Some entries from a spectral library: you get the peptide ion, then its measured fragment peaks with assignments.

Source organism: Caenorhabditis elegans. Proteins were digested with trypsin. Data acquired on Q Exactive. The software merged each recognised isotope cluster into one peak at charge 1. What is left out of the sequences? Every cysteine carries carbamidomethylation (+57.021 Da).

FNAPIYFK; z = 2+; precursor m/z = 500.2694
141.065 22
141.102 72
147.113 150 y1
152.057 999
159.091 64
174.161 25
174.852 21
175.119 59
183.149 25
187.143 40
195.606 21
201.124 65
211.144 39
217.097 171
225.446 22
234.125 44 a2
245.092 124 b2-NH3
248.298 23
262.119 319 b2
262.147 76
272.176 29
283.140 65 internal NAP
294.180 69 y2
303.174 37
334.696 24
350.751 21
366.480 21
372.193 25
373.227 29
374.208 69 internal PIY
379.201 27
382.993 22
390.201 34
429.258 177
432.245 105
436.191 110
436.242 30
445.246 23 internal APIY
457.244 199 y3
471.732 49
485.723 28
519.396 27
609.308 24
635.338 23
646.351 39
667.380 201 y5
728.403 72
738.423 105 y6
739.411 28
757.400 26
835.436 28 y7-NH3
852.455 34 y7
853.458 43
871.466 291
872.382 196
971.451 187
994.670 25
ID confidence: near certain

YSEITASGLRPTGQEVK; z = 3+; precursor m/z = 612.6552
147.113 286 y1
158.958 123
158.976 74
162.445 77
165.678 75
173.093 80 internal TA
211.106 111
215.139 92 internal IT
223.108 645 a2
233.091 245 b2-H2O
246.180 227 y2
251.102 85 b2
301.186 205
355.071 114
357.065 94
362.132 94 b3-H2O
442.759 75
554.404 88
586.324 244 y11++
812.891 97
997.569 133
1242.691 206 y12
1343.720 999 y13
1456.809 467 y14
1585.856 688 y15
1672.870 249 y16
ID confidence: near certain

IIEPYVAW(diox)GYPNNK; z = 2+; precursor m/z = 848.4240
142.061 239
147.113 34 y1
152.057 999
166.277 37
174.160 675
185.091 36
187.170 32
199.180 890 a2
227.175 472 b2
233.127 65 internal PY-CO
235.144 46
245.076 79
258.106 38
261.123 243 internal PY
261.152 104 y2
277.117 41
301.187 166
304.129 37
324.139 38
356.221 47 b3
360.191 114 internal PYV
372.778 37
431.226 64 internal PYVA
443.231 38
454.546 35
455.224 106 y4-NH3
471.219 52
472.250 792 y4
507.608 40
542.262 33
631.292 41
635.303 65 y5
692.337 343 y6
752.324 46
892.395 77
910.396 67 y7
963.436 56
981.440 84 y8
993.520 149
1063.510 47
1081.503 45
1322.612 90
1340.628 92 y11
ID confidence: very likely

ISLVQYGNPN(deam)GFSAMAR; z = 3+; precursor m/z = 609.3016
149.045 44
152.056 27
152.680 13
163.730 13
167.055 26
173.128 60 a2
175.119 29 y1
180.241 12
183.113 18 b2-H2O
185.165 40
201.123 150 b2
213.087 49 internal PN(deam)
221.084 50
225.043 119
225.125 15
226.043 47
227.040 46
228.134 41 internal VQ
239.095 180
241.093 19
242.149 36
246.189 15
270.109 26 internal PN(deam)G
292.128 17 internal QY
295.103 25
296.197 141 b3-H2O
297.101 14
299.060 45
301.059 32
355.067 16
371.172 36
377.197 22 y3
440.838 25
441.076 16
441.519 17
448.231 45 y4
495.997 15
520.225 111
535.265 221 y5
597.304 16
622.282 15
635.860 15
682.335 125 y6
690.293 15
739.356 218 y7
854.381 284 y8
862.439 43
934.428 20
951.432 999 y9
1122.498 29 y11
ID confidence: near certain